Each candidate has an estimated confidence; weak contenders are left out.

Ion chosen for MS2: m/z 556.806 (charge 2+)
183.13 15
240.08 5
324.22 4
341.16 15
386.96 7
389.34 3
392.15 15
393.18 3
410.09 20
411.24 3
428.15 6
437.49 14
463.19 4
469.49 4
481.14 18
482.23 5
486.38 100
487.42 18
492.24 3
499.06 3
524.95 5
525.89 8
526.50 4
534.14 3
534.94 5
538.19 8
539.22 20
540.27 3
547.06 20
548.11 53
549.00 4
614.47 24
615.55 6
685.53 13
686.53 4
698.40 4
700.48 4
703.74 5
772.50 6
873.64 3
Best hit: (pyro)-QQTSAKPLTR
Confidence: 0.99
Competing matches: none in contention
Modified residues: cyclisation to pyroglutamate on the N-terminus | Calculated mass: 1111.5986 Da | Cleavages seen: 6 of 9 | Measured neutral mass: 1111.597 Da | Order not shown by the fragments: Q1-Q2, L8-R10
Ion assignments: y3 389.34, y4 486.38, y5 614.47, y6 685.53, y7 772.50, y7++ 386.96, y8 873.64, y8++ 437.49, b2 240.08, b3 341.16, b4 428.15, b3-NH3 324.22, b4-H2O 410.09, b5-H2O 481.14, precursor-H2O++ 548.11, y4 13C 487.42, y5 13C 615.55, y6 13C 686.53

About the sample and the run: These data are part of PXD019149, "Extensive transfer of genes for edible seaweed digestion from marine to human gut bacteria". Taxonomy: Bacteroides thetaiotaomicron. The proteins underwent trypsin digestion. Data were collected with CID fragmentation on LTQ Orbitrap Classic. Fragment tolerance: 0.5 m/z.